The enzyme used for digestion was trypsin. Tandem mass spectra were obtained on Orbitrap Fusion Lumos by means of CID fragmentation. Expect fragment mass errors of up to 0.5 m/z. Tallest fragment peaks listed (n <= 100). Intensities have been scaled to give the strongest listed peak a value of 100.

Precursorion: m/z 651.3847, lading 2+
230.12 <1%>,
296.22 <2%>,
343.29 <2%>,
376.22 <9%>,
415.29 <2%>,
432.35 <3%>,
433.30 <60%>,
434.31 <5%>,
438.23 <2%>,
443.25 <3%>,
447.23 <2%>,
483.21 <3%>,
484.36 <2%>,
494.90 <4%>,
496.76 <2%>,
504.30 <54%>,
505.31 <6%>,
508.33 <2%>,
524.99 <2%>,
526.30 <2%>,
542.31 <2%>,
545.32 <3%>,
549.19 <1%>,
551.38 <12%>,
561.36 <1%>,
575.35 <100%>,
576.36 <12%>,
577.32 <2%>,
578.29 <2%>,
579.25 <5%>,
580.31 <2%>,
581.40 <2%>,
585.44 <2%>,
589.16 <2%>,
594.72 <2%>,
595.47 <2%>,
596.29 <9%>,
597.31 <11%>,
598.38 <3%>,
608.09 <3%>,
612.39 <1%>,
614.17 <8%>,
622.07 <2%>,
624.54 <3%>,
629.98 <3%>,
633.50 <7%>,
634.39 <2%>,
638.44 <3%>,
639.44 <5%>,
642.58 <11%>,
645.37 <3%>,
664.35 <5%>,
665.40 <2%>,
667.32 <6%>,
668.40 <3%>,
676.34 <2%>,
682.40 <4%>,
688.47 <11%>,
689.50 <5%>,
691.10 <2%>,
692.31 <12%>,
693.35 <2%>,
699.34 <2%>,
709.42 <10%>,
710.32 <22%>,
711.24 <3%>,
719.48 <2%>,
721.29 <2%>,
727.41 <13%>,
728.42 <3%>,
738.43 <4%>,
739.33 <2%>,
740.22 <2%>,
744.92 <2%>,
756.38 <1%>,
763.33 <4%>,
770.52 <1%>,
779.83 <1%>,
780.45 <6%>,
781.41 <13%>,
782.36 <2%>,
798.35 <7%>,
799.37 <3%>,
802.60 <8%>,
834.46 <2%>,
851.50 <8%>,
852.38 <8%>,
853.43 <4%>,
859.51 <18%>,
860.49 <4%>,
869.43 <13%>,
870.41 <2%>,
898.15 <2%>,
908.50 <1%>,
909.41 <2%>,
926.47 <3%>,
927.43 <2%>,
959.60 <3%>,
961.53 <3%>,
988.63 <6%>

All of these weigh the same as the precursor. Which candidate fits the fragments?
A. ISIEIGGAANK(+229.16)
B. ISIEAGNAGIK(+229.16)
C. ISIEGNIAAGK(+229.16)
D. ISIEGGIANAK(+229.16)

The answer is C.

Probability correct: 0.99
Interpreted peaks:
296.22  b3-H2O
376.22  y1
433.30  y2
434.31  y2 isotope
443.25  b4
504.30  y3
505.31  y3 isotope
551.38  y9^2+
575.35  y4
576.36  y4 isotope
596.29  b6-H2O
597.31  b6-NH3
598.38  b6-NH3 isotope
642.58  parent-H2O^2+
688.47  y5
689.50  y5 isotope
699.34  a7
709.42  b7-H2O
710.32  b7-NH3
711.24  b7-NH3 isotope
727.41  b7
728.42  b7 isotope
780.45  b8-H2O
781.41  b8-NH3
782.36  b8-NH3 isotope
798.35  b8
799.37  b8 isotope
851.50  b9-H2O
859.51  y7
860.49  y7 isotope
869.43  b9
870.41  b9 isotope
926.47  b10
927.43  b10 isotope
988.63  y8